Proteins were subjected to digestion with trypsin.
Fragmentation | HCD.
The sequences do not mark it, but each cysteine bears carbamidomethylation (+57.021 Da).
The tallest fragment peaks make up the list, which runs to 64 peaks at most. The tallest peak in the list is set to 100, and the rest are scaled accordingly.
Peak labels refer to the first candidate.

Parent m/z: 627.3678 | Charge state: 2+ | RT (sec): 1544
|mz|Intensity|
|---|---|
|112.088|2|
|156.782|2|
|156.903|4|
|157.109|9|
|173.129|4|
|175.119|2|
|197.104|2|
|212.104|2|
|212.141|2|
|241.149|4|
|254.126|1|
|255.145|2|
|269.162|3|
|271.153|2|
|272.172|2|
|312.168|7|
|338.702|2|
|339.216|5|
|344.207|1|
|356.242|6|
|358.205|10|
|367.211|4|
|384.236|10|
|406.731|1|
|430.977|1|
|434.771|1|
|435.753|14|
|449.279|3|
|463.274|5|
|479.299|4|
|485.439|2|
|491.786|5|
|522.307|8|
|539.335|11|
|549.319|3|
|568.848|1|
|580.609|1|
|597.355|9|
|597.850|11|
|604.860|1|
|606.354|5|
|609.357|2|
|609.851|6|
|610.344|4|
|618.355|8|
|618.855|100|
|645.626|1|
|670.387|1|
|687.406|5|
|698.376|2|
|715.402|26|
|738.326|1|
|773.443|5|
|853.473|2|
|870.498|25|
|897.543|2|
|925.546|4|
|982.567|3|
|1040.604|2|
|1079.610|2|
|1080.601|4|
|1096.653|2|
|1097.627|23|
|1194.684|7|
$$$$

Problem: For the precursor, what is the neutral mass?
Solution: Multiplying (m/z − 1.00728) by 2 gives a neutral mass of 1252.721 Da.

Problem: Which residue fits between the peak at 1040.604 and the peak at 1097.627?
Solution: Between the peaks lies a gap of 57.023, matching glycine (G), for which the residue mass is 57.021.

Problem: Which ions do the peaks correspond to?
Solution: 175.119 y1 | 272.172 y2 | 539.335 y5 | 338.702 y6(2+) | 773.443 y7 | 870.498 y8 | 435.753 y8(2+) | 1040.604 y10 | 1097.627 y11 | 549.319 y11(2+) | 271.153 b3 | 384.236 b4 | 715.402 b7 | 358.205 b7(2+) | 406.731 b8(2+) | 925.546 b9 | 463.274 b9(2+) | 982.567 b10 | 491.786 b10(2+) | 1079.610 b11 | 157.109 y1-H2O | 255.145 y2-NH3 | 312.168 y3-NH3 | 522.307 y5-NH3 | 853.473 y8-NH3 | 1080.601 y11-NH3 | 197.104 b2-NH3 | 254.126 b3-NH3 | 367.211 b4-NH3 | 698.376 b7-NH3 | 356.242 a4 | 687.406 a7 | 897.543 a9 | 618.355 parent-H2O(2+) | 618.855 parent-NH3(2+) | 112.088 imm. R-NH3

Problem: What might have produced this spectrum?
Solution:
- RGGLPPHPLGPR 0.99

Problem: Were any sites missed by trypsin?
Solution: 1 found, after R1.

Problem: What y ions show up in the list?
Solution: y1, y2, y5, y6, y7, y8, y10 and y11.